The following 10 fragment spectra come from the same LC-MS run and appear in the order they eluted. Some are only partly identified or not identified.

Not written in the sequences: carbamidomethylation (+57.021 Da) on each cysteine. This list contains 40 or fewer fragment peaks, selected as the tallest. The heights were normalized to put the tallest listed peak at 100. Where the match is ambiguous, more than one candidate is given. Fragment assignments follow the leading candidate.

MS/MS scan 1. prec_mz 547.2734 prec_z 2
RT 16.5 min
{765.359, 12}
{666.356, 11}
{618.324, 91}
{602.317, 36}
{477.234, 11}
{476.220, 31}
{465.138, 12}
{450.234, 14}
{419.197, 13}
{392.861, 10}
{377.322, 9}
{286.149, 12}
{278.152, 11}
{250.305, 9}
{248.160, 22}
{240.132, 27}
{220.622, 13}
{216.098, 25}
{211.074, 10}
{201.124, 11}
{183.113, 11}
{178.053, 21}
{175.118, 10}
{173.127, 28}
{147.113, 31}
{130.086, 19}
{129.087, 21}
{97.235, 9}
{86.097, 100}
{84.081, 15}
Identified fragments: y1 +K (147.113), y2 +M (278.152), y4 +TA (450.234), y6 +PA (618.324), y7 +M[Oxidation] (765.359), b2 +LS (201.124), b5 +GAM[Oxidation] (476.220), y1-17 (130.086), b2-18 (183.113), b3-18 (240.132), a2 (173.127), internal SGA (216.098), K-17 immonium (84.081), L/I immonium (86.097)
Call: LSGAM[Oxidation]PATAMK (prob. 99%)
Bond coverage: 6 of 10
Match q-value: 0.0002
Species: Streptococcus pneumoniae
Observed mass: 1092.532 Da

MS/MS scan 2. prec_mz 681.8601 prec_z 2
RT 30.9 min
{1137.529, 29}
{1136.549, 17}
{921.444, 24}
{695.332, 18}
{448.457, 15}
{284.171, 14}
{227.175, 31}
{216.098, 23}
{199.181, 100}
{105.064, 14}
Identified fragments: y2 +HK (284.171), y8 (921.444), y10 +SQ (1136.549), b2 +II (227.175), a2 (199.181), internal SQ (216.098)
Call: IISQNLDSHAHK (prob. 90%)
Bond coverage: 3 of 11
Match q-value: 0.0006
Species: Streptococcus pneumoniae
Observed mass: 1361.706 Da

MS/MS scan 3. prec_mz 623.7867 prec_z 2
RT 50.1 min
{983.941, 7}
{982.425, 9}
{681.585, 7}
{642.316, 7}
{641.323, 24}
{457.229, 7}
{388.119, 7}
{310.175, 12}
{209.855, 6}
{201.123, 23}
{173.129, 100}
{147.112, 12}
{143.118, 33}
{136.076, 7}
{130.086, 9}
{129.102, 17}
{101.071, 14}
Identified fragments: y1 +K (147.112), y2 +Y (310.175), y5 +PSF (641.323), b2 +SL (201.123), y1-18 (129.102), y1-17 (130.086), a2 (173.129), Y immonium (136.076)
Call: SLEEM[Oxidation]PSFYK (prob. 90%)
Bond coverage: 4 of 9
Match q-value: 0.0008
Species: Streptococcus pneumoniae
Observed mass: 1245.559 Da

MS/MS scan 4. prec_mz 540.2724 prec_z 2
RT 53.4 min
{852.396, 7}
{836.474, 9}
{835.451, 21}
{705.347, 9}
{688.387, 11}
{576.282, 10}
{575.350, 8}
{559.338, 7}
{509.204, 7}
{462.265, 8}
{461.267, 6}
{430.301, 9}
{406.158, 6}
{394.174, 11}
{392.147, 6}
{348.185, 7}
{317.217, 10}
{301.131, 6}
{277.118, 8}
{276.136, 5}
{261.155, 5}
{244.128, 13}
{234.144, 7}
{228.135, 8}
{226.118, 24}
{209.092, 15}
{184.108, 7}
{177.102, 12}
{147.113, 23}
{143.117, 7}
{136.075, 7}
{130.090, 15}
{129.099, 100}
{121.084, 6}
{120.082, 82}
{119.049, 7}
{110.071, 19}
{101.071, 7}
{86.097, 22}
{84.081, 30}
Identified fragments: y1 +K (147.113), y2 +N (261.155), y3 +S (348.185), y4 +L (461.267), y6 +ED (705.347), y7 +F (852.396), b3 +AGV (228.135), y2-17 (244.128), a2 (101.071), K-17 immonium (84.081), L/I immonium (86.097), F immonium (120.082), F immonium 13C (121.084)
Call: AGVFEDLSNK (prob. 99%)
Bond coverage: 6 of 9
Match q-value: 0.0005
Species: Streptococcus pneumoniae
Observed mass: 1078.530 Da
Probably mixed in: DKFEELGLK, charge 2, m/z 539.79; its peaks: y3 (317.217), y4 (430.301), y5 (559.338), y6 (688.387), y7 (835.451)

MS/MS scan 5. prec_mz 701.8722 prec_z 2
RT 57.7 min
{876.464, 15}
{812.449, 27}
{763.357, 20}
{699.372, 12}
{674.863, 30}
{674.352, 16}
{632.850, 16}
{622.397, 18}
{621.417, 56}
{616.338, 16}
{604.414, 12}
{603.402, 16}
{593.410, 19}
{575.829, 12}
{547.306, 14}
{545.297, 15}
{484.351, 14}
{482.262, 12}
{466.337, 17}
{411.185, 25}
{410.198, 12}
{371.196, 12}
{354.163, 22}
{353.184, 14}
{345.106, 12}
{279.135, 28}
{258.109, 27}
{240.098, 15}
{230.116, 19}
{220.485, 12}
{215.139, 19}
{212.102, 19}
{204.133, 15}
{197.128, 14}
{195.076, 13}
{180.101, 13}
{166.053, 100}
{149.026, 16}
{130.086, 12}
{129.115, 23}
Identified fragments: y2 +GK (204.133), y6 (545.297), y7 +A (616.338), y9 +LM[Oxidation] (876.464), b2 +QE (258.109), b3 +L (371.196), y1-17 (130.086), b2-18 (240.098), b3-18 (353.184), b3-17 (354.163), b4-18 (410.198), b4-17 (411.185), a2 (230.116)
Call: QELGVLM[Oxidation]AGGNLGK (prob. 90%)
Bond coverage: 6 of 13
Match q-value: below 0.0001
Species: Streptococcus pneumoniae
Observed mass: 1401.730 Da

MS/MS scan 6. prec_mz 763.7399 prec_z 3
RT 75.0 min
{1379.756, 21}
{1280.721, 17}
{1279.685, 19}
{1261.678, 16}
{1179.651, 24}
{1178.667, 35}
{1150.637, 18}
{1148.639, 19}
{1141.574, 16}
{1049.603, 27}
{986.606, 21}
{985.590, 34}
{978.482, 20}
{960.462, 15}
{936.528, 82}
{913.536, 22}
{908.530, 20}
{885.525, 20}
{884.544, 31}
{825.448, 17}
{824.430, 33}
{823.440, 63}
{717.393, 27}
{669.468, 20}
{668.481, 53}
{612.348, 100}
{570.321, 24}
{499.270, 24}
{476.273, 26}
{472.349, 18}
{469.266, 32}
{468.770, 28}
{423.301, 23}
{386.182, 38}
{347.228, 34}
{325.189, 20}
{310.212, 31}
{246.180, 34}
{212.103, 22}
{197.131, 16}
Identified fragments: y2 +VK (246.180), y4 +LL (472.349), y6 +PV (668.481), y8 +SE (884.544), y9 +T (985.590), y10 +Y (1148.639), b5 (570.321), b6 +F (717.393), b9 +SSS (978.482), b10 +Y (1141.574), b9-18 (960.462), internal PVL (310.212)
Call: KQEIAFSSSYYTSEPVLLVK (prob. 90%)
Bond coverage: 9 of 19
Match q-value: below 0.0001
Species: Streptococcus pneumoniae
Observed mass: 2288.198 Da
Probably mixed in: RNDLLPNLIETVK, charge 2, m/z 762.94; its peaks: y3 (347.228), y4 (476.273), b5 (612.348), b7 (823.440), y8 (913.536), b8 (936.528), b9 (1049.603)

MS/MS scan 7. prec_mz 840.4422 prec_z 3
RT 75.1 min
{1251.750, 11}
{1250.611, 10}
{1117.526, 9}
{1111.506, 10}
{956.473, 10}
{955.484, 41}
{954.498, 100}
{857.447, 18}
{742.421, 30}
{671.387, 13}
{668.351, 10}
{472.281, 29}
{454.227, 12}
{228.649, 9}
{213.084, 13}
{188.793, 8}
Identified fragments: y6 (671.387), y7 +A (742.421), y8 +D (857.447), y9 +P (954.498)
Call: DKVLQVQELTFTYPDAAQPSLR (prob. 60%)
Observed mass: 2518.305 Da

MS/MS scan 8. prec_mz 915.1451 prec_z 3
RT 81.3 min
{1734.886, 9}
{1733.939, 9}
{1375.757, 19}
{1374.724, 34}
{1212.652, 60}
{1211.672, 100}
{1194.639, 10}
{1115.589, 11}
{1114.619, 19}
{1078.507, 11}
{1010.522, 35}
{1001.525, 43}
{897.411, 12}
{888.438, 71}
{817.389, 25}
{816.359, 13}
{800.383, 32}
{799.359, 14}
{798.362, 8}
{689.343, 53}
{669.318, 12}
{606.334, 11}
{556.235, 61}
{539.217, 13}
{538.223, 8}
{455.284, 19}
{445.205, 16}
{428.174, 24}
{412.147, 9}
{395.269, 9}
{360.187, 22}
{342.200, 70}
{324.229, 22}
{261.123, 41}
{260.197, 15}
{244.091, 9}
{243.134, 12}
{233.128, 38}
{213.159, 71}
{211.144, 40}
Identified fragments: y2 +LK (260.197), y6 (689.343), y7 +Q (817.389), y8 +A (888.438), y9 +L (1001.525), y10 +L (1114.619), y11 +P (1211.672), y11^2+ (606.334), y12 +Y (1374.724), y15 +PYV (1733.939), b2 +VI (213.159), b3 +E (342.200), b4 +L (455.284), b9 (1010.522), y7-17 (800.383), y11-17 (1194.639), internal LP (211.144), internal PY-28 (233.128), internal IE (243.134), internal DQ (244.091), internal PY (261.123), internal PLL (324.229), internal PSDQ (428.174), internal PSDQQ (556.235)
Call: VIELPSDQQPYVYPLLAQGQDELK (prob. 99%)
Bond coverage: 12 of 23
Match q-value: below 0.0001
Species: Streptococcus pneumoniae
Observed mass: 2742.413 Da

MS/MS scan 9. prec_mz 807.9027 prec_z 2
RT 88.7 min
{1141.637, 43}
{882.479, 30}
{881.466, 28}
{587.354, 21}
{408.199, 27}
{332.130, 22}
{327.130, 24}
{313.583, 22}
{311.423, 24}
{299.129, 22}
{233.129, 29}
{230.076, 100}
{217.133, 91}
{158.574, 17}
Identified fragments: y5 (587.354), b2 +DN (230.076), b3 +P (327.130), a3 (299.129)
Call: DNPFPYFFLNVNK (prob. 90%)
Bond coverage: 3 of 12
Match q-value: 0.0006
Species: Streptococcus pneumoniae
Observed mass: 1613.791 Da

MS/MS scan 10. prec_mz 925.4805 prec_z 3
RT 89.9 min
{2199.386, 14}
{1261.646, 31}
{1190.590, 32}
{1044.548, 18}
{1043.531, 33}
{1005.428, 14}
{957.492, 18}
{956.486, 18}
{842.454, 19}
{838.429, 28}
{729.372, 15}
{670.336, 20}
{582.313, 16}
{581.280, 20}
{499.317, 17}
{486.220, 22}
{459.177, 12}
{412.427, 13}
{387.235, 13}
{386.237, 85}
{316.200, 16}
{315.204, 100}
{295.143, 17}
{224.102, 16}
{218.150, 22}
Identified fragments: y2 +AK (218.150), y3 +P (315.204), y4 +A (386.237), y5 +I (499.317), y8 +EDV (842.454), y9 +N (956.486), y10 +S (1043.531), y11 +F (1190.590), y12 +A (1261.646), b5 (486.220), b7 +LA (670.336), y21-17^2+ (1044.548), b6-18 (581.280), b9-18 (838.429), y9 13C (957.492)
Call: AGLEDLASVFVGPSAVAFSNEDVIAPAK (prob. 90%)
Bond coverage: 11 of 27
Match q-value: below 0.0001
Species: Streptococcus pneumoniae
Observed mass: 2773.420 Da

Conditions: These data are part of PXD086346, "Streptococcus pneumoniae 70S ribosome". The specimen is from Streptococcus pneumoniae TIGR4. Sample details: strain: TIGR4; material: purified 70S ribosome; genotype: wild type; extract: in-gel trypsin digest, three gel slices. Cleaved with trypsin. Instrument for these spectra: Q Exactive HF.